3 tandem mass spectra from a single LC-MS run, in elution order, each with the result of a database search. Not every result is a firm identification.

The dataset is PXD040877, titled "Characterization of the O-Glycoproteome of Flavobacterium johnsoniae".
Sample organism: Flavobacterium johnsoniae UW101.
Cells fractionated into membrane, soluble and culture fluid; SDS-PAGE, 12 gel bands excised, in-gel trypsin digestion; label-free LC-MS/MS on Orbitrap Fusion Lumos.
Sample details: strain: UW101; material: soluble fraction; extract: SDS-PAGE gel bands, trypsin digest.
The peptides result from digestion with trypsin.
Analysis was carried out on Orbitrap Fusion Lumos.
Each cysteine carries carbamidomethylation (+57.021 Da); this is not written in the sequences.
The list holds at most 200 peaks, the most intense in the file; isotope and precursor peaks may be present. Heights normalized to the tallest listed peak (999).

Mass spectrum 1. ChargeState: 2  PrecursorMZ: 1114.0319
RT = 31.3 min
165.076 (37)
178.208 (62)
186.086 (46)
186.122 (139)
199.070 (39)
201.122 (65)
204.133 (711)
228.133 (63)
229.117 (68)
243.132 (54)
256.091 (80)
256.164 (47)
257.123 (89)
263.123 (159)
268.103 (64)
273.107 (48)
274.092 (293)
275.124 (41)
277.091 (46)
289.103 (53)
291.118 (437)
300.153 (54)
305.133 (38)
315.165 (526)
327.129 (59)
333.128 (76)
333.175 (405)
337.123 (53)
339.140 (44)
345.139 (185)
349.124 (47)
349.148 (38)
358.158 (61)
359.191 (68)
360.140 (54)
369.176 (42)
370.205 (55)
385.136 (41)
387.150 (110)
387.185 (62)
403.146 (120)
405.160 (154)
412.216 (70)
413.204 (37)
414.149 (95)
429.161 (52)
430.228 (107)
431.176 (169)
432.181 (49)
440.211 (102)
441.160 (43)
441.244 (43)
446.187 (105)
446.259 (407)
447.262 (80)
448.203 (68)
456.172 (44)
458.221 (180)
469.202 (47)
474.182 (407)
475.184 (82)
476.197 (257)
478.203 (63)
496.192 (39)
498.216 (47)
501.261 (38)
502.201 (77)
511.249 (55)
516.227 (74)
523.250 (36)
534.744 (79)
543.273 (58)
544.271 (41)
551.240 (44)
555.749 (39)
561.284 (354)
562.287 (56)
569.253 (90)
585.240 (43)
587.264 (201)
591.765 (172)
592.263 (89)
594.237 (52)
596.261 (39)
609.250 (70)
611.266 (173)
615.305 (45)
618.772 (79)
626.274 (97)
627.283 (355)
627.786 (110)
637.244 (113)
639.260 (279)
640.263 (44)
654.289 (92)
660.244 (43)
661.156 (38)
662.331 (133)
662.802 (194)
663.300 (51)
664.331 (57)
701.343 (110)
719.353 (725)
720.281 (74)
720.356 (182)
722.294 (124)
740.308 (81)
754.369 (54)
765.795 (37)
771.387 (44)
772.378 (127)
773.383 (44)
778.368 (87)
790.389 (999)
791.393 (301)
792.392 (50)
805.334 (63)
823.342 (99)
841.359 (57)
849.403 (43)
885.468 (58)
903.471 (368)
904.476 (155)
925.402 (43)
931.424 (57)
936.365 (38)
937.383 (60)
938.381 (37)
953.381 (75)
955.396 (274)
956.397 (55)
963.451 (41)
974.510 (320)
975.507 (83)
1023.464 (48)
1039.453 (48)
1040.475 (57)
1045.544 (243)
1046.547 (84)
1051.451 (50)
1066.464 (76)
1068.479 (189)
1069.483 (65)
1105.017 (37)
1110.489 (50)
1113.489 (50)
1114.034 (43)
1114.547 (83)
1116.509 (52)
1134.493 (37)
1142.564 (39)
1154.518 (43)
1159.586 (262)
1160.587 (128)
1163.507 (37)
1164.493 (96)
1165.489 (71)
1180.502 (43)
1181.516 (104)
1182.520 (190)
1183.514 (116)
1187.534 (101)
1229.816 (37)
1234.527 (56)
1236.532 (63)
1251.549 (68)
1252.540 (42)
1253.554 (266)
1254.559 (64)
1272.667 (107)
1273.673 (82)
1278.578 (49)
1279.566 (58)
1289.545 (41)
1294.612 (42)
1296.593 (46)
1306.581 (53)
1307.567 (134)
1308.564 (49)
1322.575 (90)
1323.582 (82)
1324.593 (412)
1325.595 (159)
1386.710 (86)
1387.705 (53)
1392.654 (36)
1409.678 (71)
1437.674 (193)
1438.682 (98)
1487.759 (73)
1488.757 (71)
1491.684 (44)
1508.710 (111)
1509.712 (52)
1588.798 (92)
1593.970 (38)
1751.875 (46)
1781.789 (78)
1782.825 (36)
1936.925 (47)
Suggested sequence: HH(ox)NAYTTNLNAAIAGTDLEGK, weak; H(ox)HNAYTTNLNAAIAGTDLEGK, very weak
These differ only in where the modification sits.
Precursor neutral mass: 2226.049 Da
Peak labels, taking the likeliest candidate: 790.39 (y8); 719.35 (y7); 204.13 (y2); 315.17 (y3-18); 291.12 (b2); 1324.59 (b12); 446.26 (y4); 333.18 (y3); 903.47 (y9); 627.28 (b11^2+); 561.28 (y5); 974.51 (y10); 791.39 (y8 13C); 639.26 (b5); 955.40 (b8); 1253.55 (b11); 1159.59 (y12); 476.20 (b4); 1045.54 (y11); 662.80 (b12^2+); 1437.67 (b13); 1182.52 (b10); 1068.48 (b9); 345.14 (int AGTD); 720.36 (y7 13C); 611.27 (a5); 591.77 (b10^2+); 263.12 (a2); 1325.60 (b12 13C); 904.48 (y9 13C); 405.16 (b3); 186.12 (y2-18); 1307.57 (b12-17); 662.33 (y6); 1160.59 (y12 13C); 772.38 (y8-18); 722.29 (b6-18); 1183.51 (b10 13C); 1508.71 (b14); 387.15 (b3-18); 627.79 (b11^2+ 13C); 701.34 (y7-18); 430.23 (int TTNL); 1272.67 (y13); 823.34 (b7-18); 1438.68 (b13 13C); 1588.80 (y16); 654.29 (b12-17^2+); 257.12 (int NAA); 592.26 (b10^2+ 13C); 1386.71 (y14); 1046.55 (y11 13C); 975.51 (y10 13C); 1273.67 (y13 13C); 740.31 (b6); 447.26 (y4 13C); 618.77 (b11-17^2+); 502.20 (int H(ox)NAY); 1487.76 (y15); 1488.76 (y15 13C); 1409.68 (a13); 448.20 (a4); 229.12 (int DL); 201.12 (int DL-28); 1069.48 (b9 13C); 1254.56 (b11 13C); 268.10 (int H(ox)N); 1236.53 (b11-17); 228.13 (int NL); 387.19 (int GTDL); 358.16 (int DLE); 937.38 (b8-18); 885.47 (y9-18); 543.27 (y5-18); 841.36 (b7); 562.29 (y5 13C); 956.40 (b8 13C); 370.21 (int LNAA); 300.15 (int LEG); 243.13 (int LE); 1306.58 (b12-18); 1387.71 (y14 13C); 1509.71 (b14 13C); 663.30 (b12^2+ 13C); 1051.45 (b9-17); 792.39 (y8 13C2); 1308.56 (b12-17 13C); 273.11 (b2-18); 256.16 (int AAI); 186.09 (int NA); 1751.88 (y17); 1296.59 (a12); 773.38 (y8-18 13C); 1491.68 (b14-17); 640.26 (b5 13C); 339.14 (int H(ox)NA); 1114.03 (parent^2+); 1142.56 (y12-17); 349.15 (int NAY); 938.38 (b8-18 13C)

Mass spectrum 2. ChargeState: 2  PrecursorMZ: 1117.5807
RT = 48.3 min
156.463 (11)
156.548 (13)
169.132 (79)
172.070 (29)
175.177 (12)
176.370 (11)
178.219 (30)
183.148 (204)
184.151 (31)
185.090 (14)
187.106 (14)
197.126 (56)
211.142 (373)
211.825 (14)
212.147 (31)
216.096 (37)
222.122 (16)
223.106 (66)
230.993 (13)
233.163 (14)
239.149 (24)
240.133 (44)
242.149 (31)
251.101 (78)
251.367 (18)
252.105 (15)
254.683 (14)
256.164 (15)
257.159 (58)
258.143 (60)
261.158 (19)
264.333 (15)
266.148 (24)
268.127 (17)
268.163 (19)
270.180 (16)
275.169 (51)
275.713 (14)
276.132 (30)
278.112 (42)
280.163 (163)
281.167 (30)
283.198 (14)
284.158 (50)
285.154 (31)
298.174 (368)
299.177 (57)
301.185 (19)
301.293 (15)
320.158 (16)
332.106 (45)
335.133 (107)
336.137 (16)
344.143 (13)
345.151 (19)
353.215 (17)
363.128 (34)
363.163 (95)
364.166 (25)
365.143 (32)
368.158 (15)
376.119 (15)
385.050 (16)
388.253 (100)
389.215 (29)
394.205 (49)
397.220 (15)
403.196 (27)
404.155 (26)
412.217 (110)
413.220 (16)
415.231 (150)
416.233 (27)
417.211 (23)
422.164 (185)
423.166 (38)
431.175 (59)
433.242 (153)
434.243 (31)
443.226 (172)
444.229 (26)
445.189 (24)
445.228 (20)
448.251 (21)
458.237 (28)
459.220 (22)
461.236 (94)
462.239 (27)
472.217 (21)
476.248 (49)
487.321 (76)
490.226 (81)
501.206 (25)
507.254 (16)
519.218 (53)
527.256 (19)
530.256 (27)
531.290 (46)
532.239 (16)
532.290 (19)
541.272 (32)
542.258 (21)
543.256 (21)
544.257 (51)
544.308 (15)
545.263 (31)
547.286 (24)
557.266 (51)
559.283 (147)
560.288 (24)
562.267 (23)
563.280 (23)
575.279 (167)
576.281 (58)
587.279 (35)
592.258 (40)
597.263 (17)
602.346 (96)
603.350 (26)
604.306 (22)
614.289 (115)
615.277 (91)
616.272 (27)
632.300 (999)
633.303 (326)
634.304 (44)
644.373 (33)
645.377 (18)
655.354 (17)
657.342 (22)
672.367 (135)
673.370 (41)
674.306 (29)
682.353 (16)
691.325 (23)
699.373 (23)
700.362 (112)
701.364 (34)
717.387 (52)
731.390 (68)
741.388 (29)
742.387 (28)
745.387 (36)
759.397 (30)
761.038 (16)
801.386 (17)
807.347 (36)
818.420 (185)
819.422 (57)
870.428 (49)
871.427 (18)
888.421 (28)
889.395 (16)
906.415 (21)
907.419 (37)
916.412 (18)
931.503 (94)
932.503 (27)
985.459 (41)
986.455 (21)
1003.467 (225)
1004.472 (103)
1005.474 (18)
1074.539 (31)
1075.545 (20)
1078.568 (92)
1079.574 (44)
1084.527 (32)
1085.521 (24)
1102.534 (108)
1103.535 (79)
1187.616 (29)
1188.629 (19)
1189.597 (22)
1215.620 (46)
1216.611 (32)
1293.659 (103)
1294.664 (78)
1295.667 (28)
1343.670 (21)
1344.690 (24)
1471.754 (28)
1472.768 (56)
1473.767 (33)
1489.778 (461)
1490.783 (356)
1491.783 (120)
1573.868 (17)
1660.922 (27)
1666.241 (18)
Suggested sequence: (+26)-LASYNGIPVSQFLSEDVLQK, strong
PTMs: an acetaldehyde adduct on the N-terminus
Calculated mass: 2233.1630 Da
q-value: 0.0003
Protein's organism: Flavobacterium johnsoniae
Precursor neutral mass: 2233.147 Da
Stretches of unproven order: L1-A2, P8-V9, S10-Q11, Q19-K20
Peak labels: 632.30 (b6); 1489.78 (y13); 211.14 (b2); 298.17 (b3); 1490.78 (y13 13C); 633.30 (b6 13C); 183.15 (a2); 422.16 (int SYNG); 818.42 (y7); 443.23 (b4-18); 575.28 (b5); 280.16 (b3-18); 433.24 (a4); 559.28 (int PVSQF); 672.37 (int PVSQFL); 1491.78 (y13 13C2); 614.29 (b6-18); 412.22 (int PVSQ); 335.13 (int YNG); 1293.66 (y11); 388.25 (y3); 602.35 (y5); 363.16 (int SQF); 461.24 (b4); 931.50 (y8); 1078.57 (y9); 615.28 (b6-17); 169.13 (int PV-28); 1294.66 (y11 13C); 251.10 (int SY); 487.32 (y4); 731.39 (y6); 223.11 (int SY-28); 258.14 (y2-17); 431.18 (int SEDV); 576.28 (b5 13C); 257.16 (y2-18); 819.42 (y7 13C); 299.18 (b3 13C); 197.13 (int PV); 717.39 (a7); 275.17 (y2); 557.27 (b5-18); 284.16 (int PVS); 476.25 (int SQFL); 332.11 (int SED); 1079.57 (y9 13C); 634.30 (b6 13C2); 278.11 (int YN); 673.37 (int PVSQFL 13C); 423.17 (int SYNG 13C); 216.10 (int SQ); 745.39 (b7); 365.14 (int SYN); 242.15 (int LQ); 212.15 (b2 13C); 184.15 (a2 13C); 285.15 (int NGI); 434.24 (a4 13C); 281.17 (b3-18 13C); 276.13 (int QF); 389.22 (int QFL); 172.07 (int NG); 1295.67 (y11 13C2); 932.50 (y8 13C); 462.24 (b4 13C); 603.35 (y5 13C); 444.23 (b4-18 13C); 364.17 (int SQF 13C); 266.15 (int PVS-18); 547.29 (a5); 445.19 (int LSED); 560.29 (int PVSQF 13C); 1189.60 (y10-17); 604.31 (a6); 268.16 (int GIP); 261.16 (int FL); 345.15 (int SQF-18); 801.39 (y7-17); 270.18 (a3); 336.14 (int YNG 13C); 413.22 (int PVSQ 13C); 252.11 (int SY 13C); 187.11 (int VS); 233.16 (int FL-28); 344.14 (int EDV)

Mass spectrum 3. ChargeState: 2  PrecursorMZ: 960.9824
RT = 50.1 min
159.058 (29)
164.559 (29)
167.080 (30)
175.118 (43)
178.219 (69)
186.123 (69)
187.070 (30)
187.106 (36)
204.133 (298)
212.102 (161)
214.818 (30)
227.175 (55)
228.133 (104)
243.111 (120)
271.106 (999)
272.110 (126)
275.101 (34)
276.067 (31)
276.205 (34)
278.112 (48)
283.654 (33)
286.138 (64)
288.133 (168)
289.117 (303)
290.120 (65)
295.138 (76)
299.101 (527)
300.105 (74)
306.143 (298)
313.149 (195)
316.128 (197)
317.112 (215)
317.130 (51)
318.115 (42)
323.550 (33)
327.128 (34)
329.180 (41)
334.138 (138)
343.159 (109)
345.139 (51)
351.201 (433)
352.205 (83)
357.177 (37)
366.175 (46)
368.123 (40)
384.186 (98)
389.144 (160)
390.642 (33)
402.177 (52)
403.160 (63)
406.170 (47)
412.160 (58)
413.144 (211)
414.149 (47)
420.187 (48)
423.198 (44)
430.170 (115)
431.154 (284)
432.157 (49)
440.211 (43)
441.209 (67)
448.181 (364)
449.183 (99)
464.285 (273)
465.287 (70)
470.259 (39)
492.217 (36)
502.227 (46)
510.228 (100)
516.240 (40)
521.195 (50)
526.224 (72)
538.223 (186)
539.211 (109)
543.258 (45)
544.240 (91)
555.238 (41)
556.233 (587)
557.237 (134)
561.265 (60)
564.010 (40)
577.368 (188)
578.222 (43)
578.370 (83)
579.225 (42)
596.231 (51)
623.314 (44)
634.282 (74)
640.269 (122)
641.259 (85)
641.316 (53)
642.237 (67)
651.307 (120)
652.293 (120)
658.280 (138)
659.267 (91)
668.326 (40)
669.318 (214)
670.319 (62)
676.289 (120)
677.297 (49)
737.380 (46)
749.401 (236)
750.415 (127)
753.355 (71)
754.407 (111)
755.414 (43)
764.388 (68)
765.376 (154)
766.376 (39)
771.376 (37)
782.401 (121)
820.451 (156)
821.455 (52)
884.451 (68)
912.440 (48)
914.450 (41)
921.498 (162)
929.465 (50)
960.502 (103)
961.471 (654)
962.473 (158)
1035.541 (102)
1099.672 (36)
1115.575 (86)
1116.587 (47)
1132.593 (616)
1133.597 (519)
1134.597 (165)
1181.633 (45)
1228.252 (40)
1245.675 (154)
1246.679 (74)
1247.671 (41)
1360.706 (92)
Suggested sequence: (ac)-QYNLDLPNTAGDILFGK, weak
Precursor neutral mass: 1919.950 Da
Peak labels: 1132.59 (y11); 556.23 (int PNTAGD); 1133.60 (y11 13C); 351.20 (y3); 448.18 (b3); 204.13 (y2); 306.14 (a2); 431.15 (b3-17); 464.29 (y4); 317.11 (b2-17); 316.13 (b2-18); 313.15 (int PNT); 577.37 (y5); 1134.60 (y11 13C2); 921.50 (y9); 820.45 (y8); 1245.68 (y12); 334.14 (b2); 658.28 (b5-18); 557.24 (int PNTAGD 13C); 676.29 (b5); 430.17 (b3-18); 343.16 (int NLD); 1035.54 (y10); 449.18 (b3 13C); 384.19 (int PNTA); 1360.71 (y13); 544.24 (b4-17); 659.27 (b5-17); 1115.58 (y11-17); 578.37 (y5 13C); 352.21 (y3 13C); 295.14 (int PNT-18); 1246.68 (y12 13C); 465.29 (y4 13C); 186.12 (y2-18); 441.21 (int PNTAG); 286.14 (int GDI); 561.27 (b4); 821.46 (y8 13C); 345.14 (int TAGD); 317.13 (b2-18 13C); 432.16 (b3-17 13C); 677.30 (b5 13C); 420.19 (a3); 1116.59 (y11-17 13C); 543.26 (b4-18); 440.21 (int DLPN); 318.12 (b2-17 13C); 357.18 (int AGDI); 187.11 (y2-17)